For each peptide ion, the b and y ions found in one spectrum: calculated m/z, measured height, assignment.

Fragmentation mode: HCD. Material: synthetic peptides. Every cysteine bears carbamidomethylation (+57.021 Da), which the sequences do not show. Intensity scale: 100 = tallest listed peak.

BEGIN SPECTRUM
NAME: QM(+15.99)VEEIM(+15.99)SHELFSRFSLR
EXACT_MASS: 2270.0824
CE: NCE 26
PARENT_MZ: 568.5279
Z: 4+
ProductMz	RA	assignment
175.1190	8	y1
276.1013	8	b2
431.2350	3	y10^3+
460.2457	4	y11^3+
509.2575	18	y12^3+
513.2982	7	y8^2+
546.9522	41	y13^3+
577.8195	6	y9^2+
589.9664	51	y14^3+
632.9806	100	y15^3+
646.3489	15	y10^2+
666.0034	96	y16^3+
689.8649	24	y11^2+
715.0152	7	y17^3+
763.3826	17	y12^2+
819.9247	9	y13^2+
884.4460	3	y14^2+
END SPECTRUM

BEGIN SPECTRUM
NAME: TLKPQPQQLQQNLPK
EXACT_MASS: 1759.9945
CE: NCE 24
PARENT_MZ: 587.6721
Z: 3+
ProductMz	RA	assignment
147.1128	4	y1
215.1390	38	b2
244.1656	69	y2
284.6763	2	b5^2+
300.1792	2	y5^2+
333.2027	7	b6^2+
343.2340	13	b3
357.2496	7	y3
364.2085	6	y6^2+
397.2320	34	b7^2+
420.7505	13	y7^2+
440.2867	1	b4
461.2613	44	b8^2+
471.2926	10	y4
484.7798	6	y8^2+
517.8033	14	b9^2+
548.8091	1	y9^2+
568.3453	56	b5
581.8326	5	b10^2+
597.3355	62	y10^2+
599.3511	33	y5
645.8619	3	b11^2+
661.3647	2	y11^2+
665.3981	3	b6
702.8834	8	b12^2+
709.8912	50	y12^2+
727.4097	72	y6
759.4254	22	b13^2+
773.9387	100	y13^2+
793.4567	16	b7
807.9517	1	b14^2+
830.4807	8	y14^2+
840.4938	56	y7
921.5153	15	b8
968.5524	44	y8
1034.5994	4	b9
1096.6110	2	y9
1162.6578	1	b10
1193.6637	6	y10
END SPECTRUM

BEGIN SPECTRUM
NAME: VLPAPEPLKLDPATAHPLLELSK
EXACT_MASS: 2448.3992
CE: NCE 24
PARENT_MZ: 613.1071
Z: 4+
ProductMz	RA	assignment
147.1128	1	y1
213.1598	27	b2
234.1448	1	y2
310.2125	1	b3
347.2289	1	y3
381.2496	1	b4
400.2498	2	y7^2+
426.2468	1	y12^3+
468.7793	1	y8^2+
476.2715	1	y4
504.2979	1	y9^2+
544.9822	1	y15^3+
554.8217	1	y10^2+
589.3555	1	y5
615.0278	4	y17^3+
638.8666	9	y12^2+
658.0420	1	y18^3+
690.3929	33	y19^3+
696.3801	1	y13^2+
714.0719	5	y20^3+
746.4229	100	y21^3+
752.9221	1	y14^2+
784.1176	1	y22^3+
799.4924	4	y7
816.9696	1	y15^2+
817.4818	1	b8
873.5117	1	y16^2+
922.0380	2	y17^2+
936.5513	1	y8
986.5593	1	y18^2+
1007.5884	1	y9
1035.0857	2	y19^2+
1108.6361	1	y10
1108.6381	1	b21^2+
1276.7260	1	y12
END SPECTRUM

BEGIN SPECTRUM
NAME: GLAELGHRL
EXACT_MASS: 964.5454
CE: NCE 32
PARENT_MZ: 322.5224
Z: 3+
ProductMz	RA	assignment
132.1019	3	y1
171.1128	8	b2
213.1346	8	y3^2+
241.6453	14	y4^2+
242.1499	6	b3
288.2030	9	y2
298.1874	9	y5^2+
425.2619	11	y3
482.2834	100	y4
595.3674	47	y5
724.4100	7	y6
END SPECTRUM

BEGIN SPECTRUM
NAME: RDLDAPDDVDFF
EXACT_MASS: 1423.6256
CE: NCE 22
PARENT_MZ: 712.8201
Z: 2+
ProductMz	RA	assignment
166.0863	16	y1
272.1353	1	b2
313.1547	30	y2
385.2194	2	b3
428.1816	7	y3
449.6987	8	b8^2+
499.2329	12	b9^2+
500.2463	8	b4
527.2500	1	y4
556.7463	29	b10^2+
571.2834	40	b5
630.2806	19	b11^2+
668.3362	1	b6
783.3632	5	b7
854.3567	14	y7
898.3901	20	b8
925.3938	2	y8
997.4585	30	b9
1112.4855	100	b10
1259.5538	15	b11
END SPECTRUM

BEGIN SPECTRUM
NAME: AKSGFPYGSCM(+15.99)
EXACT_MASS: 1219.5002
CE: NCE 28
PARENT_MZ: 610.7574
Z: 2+
ProductMz	RA	assignment
166.0532	51	y1
200.1394	18	b2
287.1714	3	b3
326.0839	45	y2
344.1928	4	b4
376.1923	3	b7^2+
404.7030	1	b8^2+
413.1159	13	y3
448.2191	22	b9^2+
470.1374	19	y4
491.2613	38	b5
588.3140	4	b6
633.2007	14	y5
730.2535	100	y6
751.3774	14	b7
808.3988	10	b8
877.3219	3	y7
895.4308	12	b9
1021.3754	5	y9
1055.4615	12	b10
END SPECTRUM